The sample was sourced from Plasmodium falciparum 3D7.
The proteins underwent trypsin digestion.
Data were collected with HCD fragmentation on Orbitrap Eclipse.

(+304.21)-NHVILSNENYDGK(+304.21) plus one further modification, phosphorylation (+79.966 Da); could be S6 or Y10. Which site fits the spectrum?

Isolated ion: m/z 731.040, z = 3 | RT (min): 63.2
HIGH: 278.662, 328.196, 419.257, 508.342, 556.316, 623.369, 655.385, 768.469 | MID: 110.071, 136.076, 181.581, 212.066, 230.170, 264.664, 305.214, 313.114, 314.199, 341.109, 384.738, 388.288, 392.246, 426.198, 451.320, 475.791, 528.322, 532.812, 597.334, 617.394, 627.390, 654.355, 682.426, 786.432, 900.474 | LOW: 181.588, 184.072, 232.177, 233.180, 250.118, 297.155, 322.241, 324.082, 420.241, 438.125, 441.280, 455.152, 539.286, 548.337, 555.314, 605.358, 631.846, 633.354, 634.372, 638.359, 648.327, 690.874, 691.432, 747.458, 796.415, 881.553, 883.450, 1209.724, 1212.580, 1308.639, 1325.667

Modification site S6, peptide (+304.21)-NHVILS(+79.97)NENYDGK(+304.21). Take y4 at 786.432 and y5 at 900.474: this evidence fits S6 and not Y10.

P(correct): 0.99
Peak labels: H immonium = 110.071 | Y immonium = 136.076 | b2^2 = 278.662 | cleaved tag = 305.214 | b3^2 = 328.196 | b4^2 = 384.738 | b1 = 419.257 | b5^2 = 441.280 | y1 = 451.320 | b6-H3PO4^2 = 475.791 | y2 = 508.342 | a2 = 528.322 | b7-H3PO4^2 = 532.812 | b2-NH3 = 539.286 | b2 = 556.316 | b8-H3PO4^2 = 597.334 | y3-H2O = 605.358 | y3 = 623.369 | a3 = 627.390 | b3-NH3 = 638.359 | b9-H3PO4^2 = 654.355 | b3 = 655.385 | b4 = 768.469 | y4 = 786.432 | b5 = 881.553 | y5-NH3 = 883.450 | y5 = 900.474 | y8-H3PO4 = 1212.580 | y9-H3PO4 = 1325.667